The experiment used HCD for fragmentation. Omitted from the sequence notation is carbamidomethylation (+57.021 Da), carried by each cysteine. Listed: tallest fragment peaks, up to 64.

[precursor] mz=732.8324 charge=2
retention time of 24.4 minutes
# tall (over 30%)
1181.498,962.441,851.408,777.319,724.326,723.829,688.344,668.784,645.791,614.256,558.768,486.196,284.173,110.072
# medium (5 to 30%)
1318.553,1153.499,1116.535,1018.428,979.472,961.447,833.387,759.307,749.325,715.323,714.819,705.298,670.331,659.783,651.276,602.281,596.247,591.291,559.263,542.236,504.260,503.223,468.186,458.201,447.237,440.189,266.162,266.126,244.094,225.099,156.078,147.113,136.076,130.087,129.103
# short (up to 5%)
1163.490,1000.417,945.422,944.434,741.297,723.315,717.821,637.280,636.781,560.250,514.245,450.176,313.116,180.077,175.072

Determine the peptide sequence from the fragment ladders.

The neutral mass is 1463.650 Da for the 2+ precursor at m/z 732.8324.

Stepping through the y ions from the C-terminus, beginning from water plus a proton (19.018):
y1 147.113: +128.095 = K
y2 284.173: +137.060 = H
y3 447.237: +163.064 = Y
y4 504.260: +57.023 = G
y5 591.291: +87.031 = S
y6 688.344: +97.053 = P
y7 851.408: +163.064 = Y
y8 979.472: +128.064 = Q
y9 1116.535: +137.063 = H
Spacing between the final y ion and MH+: 348.12 = a gap (residues unknown)

b series, read from the N-terminus, starting from a proton (1.007):
b2 175.072: +174.065 = perhaps S + S
b 486.196: +311.124 = a gap (residues unknown)
b 614.256: +128.060 = Q
b 777.319: +163.063 = Y
b 1018.428: +241.109 = a gap (residues unknown)
b 1181.498: +163.070 = Y
b 1318.553: +137.055 = H
Gap from the last b ion to MH+ - H2O: 128.09 = K

From b 175.072, y 1116.535 and the neutral mass: 174.06 = perhaps S + S

That gives (174.065 Da)(174.06 Da)HQYPSGYHK; these steps do not settle the rest.

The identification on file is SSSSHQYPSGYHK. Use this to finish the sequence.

SS accounts for the 174.065 gap (calc. 174.064).
SS accounts for the 174.06 gap (calc. 174.064).
Its calculated mass is 1463.643 Da, and the precursor gives 1463.650.

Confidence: very strong
Fragment ions: 688.344 -> y6, 110.072 -> H immonium, 777.319 -> b7, 724.326 -> p-NH3 2+, 614.256 -> b6, 851.408 -> y7, 723.829 -> p-H2O 2+, 284.173 -> y2, 1181.498 -> b11, 486.196 -> b5, 962.441 -> y8-NH3, 558.768 -> y9 2+, 266.162 -> y2-H2O, 458.201 -> a5, 979.472 -> y8, 468.186 -> b5-H2O, 659.783 -> b12 2+, 542.236 -> int. PSGYH, 670.331 -> y6-H2O, 596.247 -> b6-H2O, 440.189 -> int. SSHQ, 147.113 -> y1, 749.325 -> a7, 602.281 -> y10 2+, 266.126 -> int. HQ, 129.103 -> y1-H2O, 759.307 -> b7-H2O, 447.237 -> y3, 1116.535 -> y9, 591.291 -> y5, 1018.428 -> b10, 1153.499 -> a11, 244.094 -> b3-H2O, 136.076 -> Y immonium, 1318.553 -> b12, 504.260 -> y4, 225.099 -> int. SH, 130.087 -> y1-NH3, 1163.490 -> b11-H2O, 1000.417 -> b10-H2O, 175.072 -> b2